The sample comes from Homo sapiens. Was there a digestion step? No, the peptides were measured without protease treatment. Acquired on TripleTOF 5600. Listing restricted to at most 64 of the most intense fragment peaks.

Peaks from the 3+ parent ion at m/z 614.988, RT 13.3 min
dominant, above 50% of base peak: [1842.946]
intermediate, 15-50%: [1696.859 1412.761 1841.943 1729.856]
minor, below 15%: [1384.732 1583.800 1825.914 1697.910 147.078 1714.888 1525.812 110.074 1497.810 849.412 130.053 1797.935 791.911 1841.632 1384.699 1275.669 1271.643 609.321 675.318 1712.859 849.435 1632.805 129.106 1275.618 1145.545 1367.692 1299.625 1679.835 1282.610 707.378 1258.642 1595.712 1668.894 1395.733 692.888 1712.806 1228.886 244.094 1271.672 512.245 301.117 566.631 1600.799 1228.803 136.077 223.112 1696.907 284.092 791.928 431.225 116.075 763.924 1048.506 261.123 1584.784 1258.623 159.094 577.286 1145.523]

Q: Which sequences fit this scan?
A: LPSYRSWRTQHIGNQ 0.99

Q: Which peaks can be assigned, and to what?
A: 1842.946 prec; 1696.859 b14; 1412.761 b11; 1729.856 y14; 1384.732 a11; 147.078 y1; 1525.812 b12; 110.074 imm H; 1497.810 a12; 130.053 y1-17; 791.911 b13^2+; 1275.669 b10; 609.321 prec-17^3+; 1632.805 y13; 1679.835 b14-17; 1258.642 b10-17; 1668.894 a14; 1395.733 b11-17; 1712.806 y14-17; 244.094 y2-17; 301.117 y3-17; 136.077 imm Y; 431.225 y4; 261.123 y2; 159.094 imm W; 577.286 y14^3+